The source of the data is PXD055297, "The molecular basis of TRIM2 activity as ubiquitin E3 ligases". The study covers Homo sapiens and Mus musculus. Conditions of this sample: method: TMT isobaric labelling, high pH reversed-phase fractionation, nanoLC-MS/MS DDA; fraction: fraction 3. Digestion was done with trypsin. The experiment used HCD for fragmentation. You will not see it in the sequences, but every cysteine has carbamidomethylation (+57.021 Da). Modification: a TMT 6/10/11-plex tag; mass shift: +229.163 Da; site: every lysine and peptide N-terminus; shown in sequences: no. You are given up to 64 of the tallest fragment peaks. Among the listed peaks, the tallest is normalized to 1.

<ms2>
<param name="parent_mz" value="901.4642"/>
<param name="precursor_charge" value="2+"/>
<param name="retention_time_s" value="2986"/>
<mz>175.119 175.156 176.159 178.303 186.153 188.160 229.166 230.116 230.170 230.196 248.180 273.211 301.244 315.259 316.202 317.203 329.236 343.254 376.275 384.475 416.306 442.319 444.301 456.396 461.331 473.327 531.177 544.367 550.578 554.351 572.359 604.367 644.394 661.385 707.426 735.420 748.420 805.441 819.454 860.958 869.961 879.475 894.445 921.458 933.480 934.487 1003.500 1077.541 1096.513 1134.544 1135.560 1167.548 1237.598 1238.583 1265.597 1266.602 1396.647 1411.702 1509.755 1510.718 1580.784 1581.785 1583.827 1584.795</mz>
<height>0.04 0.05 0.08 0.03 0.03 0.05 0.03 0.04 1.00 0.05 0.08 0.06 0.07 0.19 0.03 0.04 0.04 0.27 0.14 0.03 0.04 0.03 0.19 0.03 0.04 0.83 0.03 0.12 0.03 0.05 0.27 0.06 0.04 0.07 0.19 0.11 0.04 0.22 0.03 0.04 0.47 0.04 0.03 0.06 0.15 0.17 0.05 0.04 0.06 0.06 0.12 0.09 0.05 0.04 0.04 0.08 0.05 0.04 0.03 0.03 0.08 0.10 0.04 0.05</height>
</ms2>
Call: LTQYM(+15.99)DGSGMPK
Certainty: very high
PTMs: oxidation on M5
Elemental formula: C72[13C]8H130N16[15N]2O24S2
Order not shown by the fragments: M5-D6
Fragment annotation: 230.170 = cleaved tag, 315.259 = a1, 343.254 = b1, 376.275 = y1, 416.306 = a2, 444.301 = b2, 473.327 = y2, 544.367 = a3, 554.351 = b3-H2O, 572.359 = b3, 604.367 = y3, 661.385 = y4, 707.426 = a4, 735.420 = b4, 748.420 = y5, 805.441 = y6, 933.480 = b6-CH4SO, 934.487 = b6-CH4SO M+1, 1003.500 = y8-CH4SO, 1077.541 = b8-CH4SO, 1265.597 = b10-CH4SO